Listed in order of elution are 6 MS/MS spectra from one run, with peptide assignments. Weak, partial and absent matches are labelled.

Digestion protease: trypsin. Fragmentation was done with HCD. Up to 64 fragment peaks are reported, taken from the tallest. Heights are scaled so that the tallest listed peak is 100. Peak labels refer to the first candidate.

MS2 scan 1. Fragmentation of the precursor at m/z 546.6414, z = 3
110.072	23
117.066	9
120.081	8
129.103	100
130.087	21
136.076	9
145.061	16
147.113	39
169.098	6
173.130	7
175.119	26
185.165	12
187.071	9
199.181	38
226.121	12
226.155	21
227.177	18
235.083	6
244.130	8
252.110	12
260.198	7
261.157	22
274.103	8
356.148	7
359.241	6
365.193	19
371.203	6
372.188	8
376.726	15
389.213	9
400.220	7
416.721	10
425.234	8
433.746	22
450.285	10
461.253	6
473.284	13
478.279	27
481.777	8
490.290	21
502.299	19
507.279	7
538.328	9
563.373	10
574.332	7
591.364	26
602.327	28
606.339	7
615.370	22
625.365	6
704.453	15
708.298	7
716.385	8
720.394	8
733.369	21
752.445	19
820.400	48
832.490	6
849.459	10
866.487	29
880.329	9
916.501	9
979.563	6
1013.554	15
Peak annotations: 147.113 = y1 +K; 260.198 = y2 +I; 716.385 = y6; 916.501 = y8 +SL; 1013.554 = y9 +P; 507.279 = y9 2+; 400.220 = b4; 625.365 = b6 +PK; 129.103 = y1-H2O; 130.087 = y1-NH3
Proposed peptide: KAEAPKPSLTPEEIK
Confidence: 90%
Formula: C73H124N18O24
Residues the ladder does not order: K1-A4, P5-K6, S8-L9, T10-E13
Probably mixed in: ILNHLIQNK, charge 2, m/z 546.83; its peaks: 227.177 = b2; 261.157 = y2; 389.213 = y3; 478.279 = b4; 502.299 = y4; 591.364 = b5; 752.445 = y6; 866.487 = y7

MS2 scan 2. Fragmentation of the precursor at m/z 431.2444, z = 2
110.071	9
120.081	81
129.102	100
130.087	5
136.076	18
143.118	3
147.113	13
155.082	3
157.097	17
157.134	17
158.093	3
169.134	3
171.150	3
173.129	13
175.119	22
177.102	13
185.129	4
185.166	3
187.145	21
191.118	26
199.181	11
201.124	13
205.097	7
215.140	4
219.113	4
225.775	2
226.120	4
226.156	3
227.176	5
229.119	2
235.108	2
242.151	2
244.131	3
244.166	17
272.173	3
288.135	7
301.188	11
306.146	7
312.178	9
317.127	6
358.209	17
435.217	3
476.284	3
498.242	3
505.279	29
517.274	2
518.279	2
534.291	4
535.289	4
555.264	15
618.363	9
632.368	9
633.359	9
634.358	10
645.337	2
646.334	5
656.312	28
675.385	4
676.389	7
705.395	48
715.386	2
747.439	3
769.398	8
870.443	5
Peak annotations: 147.113 = y1 +K; 244.166 = y2 +P; 301.188 = y3 +G; 358.209 = y4 +G; 505.279 = y5 +F; 618.363 = y6 +L; 705.395 = y7 +S; 157.097 = b2 +GV; 244.131 = b3 +S; 715.386 = b8; 130.087 = y1-NH3; 226.156 = y2-H2O; 226.120 = b3-H2O; 129.102 = a2; 155.082 = internal-GP; 173.129 = internal-SL-CO; 177.102 = internal-FG-CO; 201.124 = internal-SL; 205.097 = internal-FG; 120.081 = imm F
Proposed peptide: GVSLFGGPK
Confidence: 99%
Formula: C40H64N10O11
Residues the ladder does not order: G1-V2

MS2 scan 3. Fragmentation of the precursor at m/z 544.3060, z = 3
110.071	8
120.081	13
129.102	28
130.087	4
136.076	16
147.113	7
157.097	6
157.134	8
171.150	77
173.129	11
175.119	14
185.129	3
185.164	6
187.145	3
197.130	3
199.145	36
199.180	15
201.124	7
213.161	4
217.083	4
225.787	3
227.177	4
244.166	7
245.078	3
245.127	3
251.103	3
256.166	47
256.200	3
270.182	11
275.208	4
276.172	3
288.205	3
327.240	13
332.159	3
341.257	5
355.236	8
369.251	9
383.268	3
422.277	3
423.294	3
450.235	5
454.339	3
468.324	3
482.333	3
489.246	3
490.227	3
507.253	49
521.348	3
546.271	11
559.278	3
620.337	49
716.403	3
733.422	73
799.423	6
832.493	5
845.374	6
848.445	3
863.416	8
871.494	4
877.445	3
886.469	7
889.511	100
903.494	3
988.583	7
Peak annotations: 147.113 = y1 +K; 275.208 = y2 +K; 422.277 = y3 +F; 521.348 = y4 +V; 848.445 = b8; 129.102 = y1-H2O; 130.087 = y1-NH3; 120.081 = imm F; 136.076 = imm Y
Proposed peptide: KPYIASMGVYVFKK
Confidence: 90%
Formula: C79H123N17O18S
Residues the ladder does not order: K1-G8, V9-Y10
Probably mixed in: VVGVLLGTSSR, charge 2, m/z 544.33; its peaks: 175.119 = y1; 199.145 = b2; 256.166 = b3; 355.236 = b4; 450.235 = y4; 507.253 = y5; 620.337 = y6; 733.422 = y7; 832.493 = y8; 889.511 = y9; 988.583 = y10

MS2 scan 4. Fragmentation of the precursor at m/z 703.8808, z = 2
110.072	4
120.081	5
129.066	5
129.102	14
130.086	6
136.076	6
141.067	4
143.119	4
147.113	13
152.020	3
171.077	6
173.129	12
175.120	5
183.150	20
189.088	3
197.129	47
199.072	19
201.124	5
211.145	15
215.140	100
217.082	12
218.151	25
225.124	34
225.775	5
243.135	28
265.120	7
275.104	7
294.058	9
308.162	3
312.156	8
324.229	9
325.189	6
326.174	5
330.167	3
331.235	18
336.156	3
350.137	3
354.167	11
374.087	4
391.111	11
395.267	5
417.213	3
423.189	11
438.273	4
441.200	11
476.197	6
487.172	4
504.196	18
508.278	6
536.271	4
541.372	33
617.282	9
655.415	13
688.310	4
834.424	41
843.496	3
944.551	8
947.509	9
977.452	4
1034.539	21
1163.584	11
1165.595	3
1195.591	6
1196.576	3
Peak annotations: 147.113 = y1 +K; 218.151 = y2 +A; 843.496 = y9; 944.551 = y10 +T; 350.137 = b3 +EYG; 129.102 = y1-H2O; 130.086 = y1-NH3; 201.124 = y2-NH3; 275.104 = b2-H2O; 265.120 = a2; 136.076 = imm Y
Proposed peptide: EYGITAEAVIAAAK
Confidence: 80%
Not ruled out: anything else (confidence 20%)

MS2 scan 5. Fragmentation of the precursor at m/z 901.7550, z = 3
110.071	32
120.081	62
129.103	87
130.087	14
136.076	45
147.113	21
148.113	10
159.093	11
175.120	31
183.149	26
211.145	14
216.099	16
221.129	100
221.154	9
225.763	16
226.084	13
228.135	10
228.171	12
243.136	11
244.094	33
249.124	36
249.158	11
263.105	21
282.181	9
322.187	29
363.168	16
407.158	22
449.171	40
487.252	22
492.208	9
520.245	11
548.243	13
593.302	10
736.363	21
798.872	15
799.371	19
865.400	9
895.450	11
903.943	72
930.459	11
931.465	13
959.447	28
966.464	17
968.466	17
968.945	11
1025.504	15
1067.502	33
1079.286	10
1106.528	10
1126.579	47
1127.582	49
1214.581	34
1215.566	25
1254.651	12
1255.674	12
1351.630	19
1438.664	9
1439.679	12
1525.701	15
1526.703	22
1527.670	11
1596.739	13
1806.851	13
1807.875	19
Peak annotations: 175.120 = y1 +R; 322.187 = y2 +F; 736.363 = y6; 865.400 = y7 +E; 966.464 = y8 +T; 1067.502 = y9 +T; 1214.581 = y10 +F; 1351.630 = y11 +H; 1438.664 = y12 +S; 1525.701 = y13 +S; 1596.739 = y14 +A; 798.872 = y14 2+; 1806.851 = y16 +PL; 903.943 = y16 2+; 968.466 = y17 2+ +E; 1106.528 = y19 2+ +YL; 249.124 = b2 +TF; 363.168 = b3 +N; 492.208 = b4 +E; 959.447 = y17-H2O 2+; 221.129 = a2; 183.149 = internal-PL-CO; 211.145 = internal-PL; 216.099 = internal-NE-CO; 226.084 = internal-NE-H2O; 243.136 = internal-LE; 244.094 = internal-NE; 282.181 = internal-PLA; 407.158 = internal-NEY; 520.245 = internal-NEYL; 593.302 = internal-PLASSH; 110.071 = imm H; 120.081 = imm F; 136.076 = imm Y; 799.371 = y14 2+ isotope; 1439.679 = y12 isotope; 1526.703 = y13 isotope
Proposed peptide: TFNEYLEPLASSHFTTEGEVEFR
Confidence: 99%
Formula: C122H175N29O41
Residues the ladder does not order: T1-F2, Y5-L6, P8-L9, G18-E21

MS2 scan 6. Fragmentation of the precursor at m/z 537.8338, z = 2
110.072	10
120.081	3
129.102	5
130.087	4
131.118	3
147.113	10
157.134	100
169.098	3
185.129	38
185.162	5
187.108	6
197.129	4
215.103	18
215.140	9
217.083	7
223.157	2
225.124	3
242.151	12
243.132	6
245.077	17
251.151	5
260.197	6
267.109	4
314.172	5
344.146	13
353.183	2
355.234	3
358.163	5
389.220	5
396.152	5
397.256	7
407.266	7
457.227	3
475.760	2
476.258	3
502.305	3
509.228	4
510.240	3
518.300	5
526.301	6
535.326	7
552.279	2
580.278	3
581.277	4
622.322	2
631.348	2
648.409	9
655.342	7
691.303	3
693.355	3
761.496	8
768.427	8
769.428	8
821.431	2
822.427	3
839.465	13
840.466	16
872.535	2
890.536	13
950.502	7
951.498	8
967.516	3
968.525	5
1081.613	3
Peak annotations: 147.113 = y1 +K; 260.197 = y2 +L; 407.266 = y3 +F; 535.326 = y4 +Q; 648.409 = y5 +I; 761.496 = y6 +I; 890.536 = y7 +E; 185.129 = b2 +AL; 314.172 = b3 +E; 129.102 = y1-H2O; 130.087 = y1-NH3; 518.300 = y4-NH3; 157.134 = a2; 215.140 = internal-LE-CO; 225.124 = internal-LE-H2O; 242.151 = internal-IQ; 243.132 = internal-LE; 355.234 = internal-IIQ; 389.220 = internal-IQF; 502.305 = internal-IIQF; 120.081 = imm F
Proposed peptide: ALEIIQFLK
Confidence: 99%
Formula: C52H87N11O13
Residues the ladder does not order: A1-L2
Probably mixed in: ALVDELQALEEHLK, charge 3, m/z 536.63; its peaks: 397.256 = y3; 526.301 = y4; 655.342 = y5; 768.427 = y6; 839.465 = y7